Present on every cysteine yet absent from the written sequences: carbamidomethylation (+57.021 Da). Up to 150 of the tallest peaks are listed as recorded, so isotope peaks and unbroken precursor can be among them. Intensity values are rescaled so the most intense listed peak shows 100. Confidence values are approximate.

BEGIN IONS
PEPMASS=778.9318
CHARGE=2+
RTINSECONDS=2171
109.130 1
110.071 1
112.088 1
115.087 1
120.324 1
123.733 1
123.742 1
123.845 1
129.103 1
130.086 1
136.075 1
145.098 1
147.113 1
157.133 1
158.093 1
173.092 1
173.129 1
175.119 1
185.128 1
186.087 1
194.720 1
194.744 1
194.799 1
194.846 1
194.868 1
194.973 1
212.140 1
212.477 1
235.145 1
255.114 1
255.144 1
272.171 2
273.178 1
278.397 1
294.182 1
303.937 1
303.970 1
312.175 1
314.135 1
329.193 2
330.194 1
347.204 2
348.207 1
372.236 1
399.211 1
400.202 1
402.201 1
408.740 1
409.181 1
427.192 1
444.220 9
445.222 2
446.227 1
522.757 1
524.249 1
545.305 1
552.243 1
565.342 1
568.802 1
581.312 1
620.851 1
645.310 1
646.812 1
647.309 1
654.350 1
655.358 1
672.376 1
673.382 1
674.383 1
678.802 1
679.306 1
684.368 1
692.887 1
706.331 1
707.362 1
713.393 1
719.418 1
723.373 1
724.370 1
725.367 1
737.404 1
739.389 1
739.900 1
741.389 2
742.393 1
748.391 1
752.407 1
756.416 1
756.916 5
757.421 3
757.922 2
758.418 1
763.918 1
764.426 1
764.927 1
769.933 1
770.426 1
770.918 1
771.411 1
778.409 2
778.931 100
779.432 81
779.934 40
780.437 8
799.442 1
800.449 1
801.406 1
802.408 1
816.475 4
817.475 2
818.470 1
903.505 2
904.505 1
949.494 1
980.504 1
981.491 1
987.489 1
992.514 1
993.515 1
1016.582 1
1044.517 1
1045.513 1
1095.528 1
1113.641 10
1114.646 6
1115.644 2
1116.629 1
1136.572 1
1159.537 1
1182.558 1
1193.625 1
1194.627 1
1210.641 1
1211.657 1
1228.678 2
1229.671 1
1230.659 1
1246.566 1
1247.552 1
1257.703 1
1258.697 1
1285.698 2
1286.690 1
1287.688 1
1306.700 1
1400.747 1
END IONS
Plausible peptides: {"TARDPISPPGPPVPR": 0.99}
Modified residues: none; Monoisotopic mass: 1555.8471 Da; Precursor mass error: +1.3 ppm; Explained intensity: 86%; Backbone bonds with an ion: 10 of 14; Protein's organism: Mus musculus; Precursor neutral mass: 1555.849 Da; Stretches of unproven order: T1-A2, P9-G10, P11-V13
Peak annotations:
778.931	p(2+)
779.432	p(2+) M+1
779.934	p(2+) M+2
1113.641	y11
444.220	b4
780.437	p(2+) M+3
1114.646	y11 M+1
816.475	y8
817.475	y8 M+1
903.505	y9
741.389	b7
329.193	b3
1228.678	y12
272.171	y2
445.222	b4 M+1
1115.644	y11 M+2
1285.698	b13
255.144	y2-NH3
175.119	y1
1229.671	y12 M+1
992.514	b10
769.933	p-H2O(2+)
1257.703	a13
1286.690	b13 M+1
723.373	b7-H2O
427.192	b4-NH3
799.442	y8-NH3
904.505	y9 M+1
742.393	b7 M+1
173.092	b2
408.740	y8(2+)
719.418	y7
565.342	y5
654.350	b6
692.887	y13(2+)
800.449	y8-NH3 M+1
545.305	int PPGPPV
1016.582	y10
1258.697	a13 M+1
655.358	b6 M+1
1287.688	b13 M+2
330.194	b3 M+1
158.093	y1-NH3
524.249	b5-NH3
684.368	y13-NH3(2+)
145.098	a2
713.393	a7
294.182	int PPV
993.515	b10 M+1
112.088	R-NH3 immonium
446.227	b4 M+2

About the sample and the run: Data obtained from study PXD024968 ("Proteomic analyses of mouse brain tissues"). Biological source: Mus musculus. The sample was digested using trypsin. Instrument = Q Exactive HF; fragmentation = HCD.